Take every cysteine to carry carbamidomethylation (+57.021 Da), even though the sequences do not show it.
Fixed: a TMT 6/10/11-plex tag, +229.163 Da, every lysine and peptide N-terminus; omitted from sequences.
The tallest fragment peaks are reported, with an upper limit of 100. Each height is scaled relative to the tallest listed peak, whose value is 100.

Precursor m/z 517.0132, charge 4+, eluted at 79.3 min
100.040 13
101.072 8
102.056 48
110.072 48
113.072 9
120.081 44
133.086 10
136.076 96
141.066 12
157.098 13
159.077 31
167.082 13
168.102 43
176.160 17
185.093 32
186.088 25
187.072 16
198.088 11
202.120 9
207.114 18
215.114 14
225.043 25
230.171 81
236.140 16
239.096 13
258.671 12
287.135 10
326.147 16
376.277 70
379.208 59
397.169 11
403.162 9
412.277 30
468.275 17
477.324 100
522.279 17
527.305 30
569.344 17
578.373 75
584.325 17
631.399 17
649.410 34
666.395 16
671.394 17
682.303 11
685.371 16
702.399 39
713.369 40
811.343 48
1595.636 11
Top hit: S(+79.97)LDGEVGTGQYATTK
Certainty: 99%
Close rivals: none found
Mass error: +2.7 ppm | Cleavages seen: 7 of 14 | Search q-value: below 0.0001 | Stretches of unproven order: L2-G4, V6-Y11
Matched peaks: 101.072: imm(Q); 102.056: imm(E); 136.076: imm(Y); 141.066: internal GT-H2O; 157.098: internal VG; 159.077: internal GT; 186.088: internal GQ; 187.072: internal GE; 230.171: cleaved tag; 287.135: internal TGQ; 376.277: y1; 397.169: b1; 412.277: b2-H3PO4; 477.324: y2; 527.305: b3-H3PO4; 578.373: y3; 584.325: b4-H3PO4; 631.399: y4-H2O; 649.410: y4; 682.303: b4; 713.369: b5-H3PO4; 811.343: b5

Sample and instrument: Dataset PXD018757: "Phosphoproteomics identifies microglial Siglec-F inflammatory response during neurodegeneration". The sample analysed here came from Mus musculus. Experimental condition: method: TMT labelled, phosphopeptide enrichment, LC-MS/MS. Proteolysis: trypsin. Fragmentation was done with HCD.